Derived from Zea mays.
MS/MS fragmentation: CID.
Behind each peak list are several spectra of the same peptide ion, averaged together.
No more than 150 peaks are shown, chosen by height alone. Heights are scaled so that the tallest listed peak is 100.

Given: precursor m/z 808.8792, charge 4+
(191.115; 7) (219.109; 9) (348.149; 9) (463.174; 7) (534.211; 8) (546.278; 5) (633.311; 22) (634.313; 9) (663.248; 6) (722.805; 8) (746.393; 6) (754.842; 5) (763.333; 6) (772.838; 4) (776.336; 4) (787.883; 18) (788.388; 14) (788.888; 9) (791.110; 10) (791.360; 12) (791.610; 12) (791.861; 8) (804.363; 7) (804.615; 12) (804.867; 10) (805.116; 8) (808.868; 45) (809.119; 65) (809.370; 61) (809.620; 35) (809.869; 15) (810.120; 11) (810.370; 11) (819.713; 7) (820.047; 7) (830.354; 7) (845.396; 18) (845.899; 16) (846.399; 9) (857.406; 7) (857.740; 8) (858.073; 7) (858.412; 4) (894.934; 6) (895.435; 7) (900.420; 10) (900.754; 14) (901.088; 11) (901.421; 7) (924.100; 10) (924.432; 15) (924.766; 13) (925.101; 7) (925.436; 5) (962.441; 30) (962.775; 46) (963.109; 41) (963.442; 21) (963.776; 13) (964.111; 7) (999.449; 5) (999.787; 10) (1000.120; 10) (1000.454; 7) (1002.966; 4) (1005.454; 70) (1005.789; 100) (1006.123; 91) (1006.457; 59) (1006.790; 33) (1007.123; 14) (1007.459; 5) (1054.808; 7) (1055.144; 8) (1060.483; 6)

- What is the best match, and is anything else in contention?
  AFEDAEITHVDDTVDPVRDMETISEELR [high]

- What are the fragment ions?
  1005.789 = y26(3+) isotope, 1006.123 = y26(3+) 2nd isotope, 1005.454 = y26(3+), 809.119 = precursor(4+) isotope, 809.370 = precursor(4+) 2nd isotope, 1006.457 = y26(3+) 3rd isotope, 962.775 = y25(3+) isotope, 808.868 = precursor(4+), 963.109 = y25(3+) 2nd isotope, 809.620 = precursor(4+) 3rd isotope, 962.441 = y25(3+), 633.311 = y5, 963.442 = y25(3+) 3rd isotope, 845.396 = y14(2+), 787.883 = y13(2+), 845.899 = y14(2+) isotope, 924.432 = y24(3+) isotope, 788.388 = y13(2+) isotope, 900.754 = y23(3+) isotope, 924.766 = y24(3+) 2nd isotope, 791.360 = y27(4+) isotope, 791.610 = y27(4+) 2nd isotope, 804.615 = precursor-NH3(4+), 901.088 = y23(3+) 2nd isotope, 804.867 = precursor-NH3(4+) isotope, 900.420 = y23(3+), 791.110 = y27(4+), 924.100 = y24(3+), 348.149 = b3, 219.109 = b2, 788.888 = y13(2+) 2nd isotope, 846.399 = y14(2+) 2nd isotope, 634.313 = y5 isotope, 857.740 = y22(3+) isotope, 722.805 = b13(2+), 805.116 = precursor-NH3(4+) 2nd isotope, 534.211 = b5, 791.861 = y27(4+) 3rd isotope, 901.421 = y23(3+) 3rd isotope, 925.101 = y24(3+) 3rd isotope, 858.073 = y22(3+) 2nd isotope, 820.047 = y21(3+) isotope, 819.713 = y21(3+), 895.435 = y15(2+) isotope, 804.363 = precursor-H2O(4+), 191.115 = a2, 463.174 = b4, 857.406 = y22(3+), 663.248 = b6, 894.934 = y15(2+), 1060.483 = y18(2+), 746.393 = y6, 763.333 = b14-H2O(2+), 546.278 = y4, 776.336 = b7, 858.412 = y22(3+) 3rd isotope, 1002.966 = y17(2+)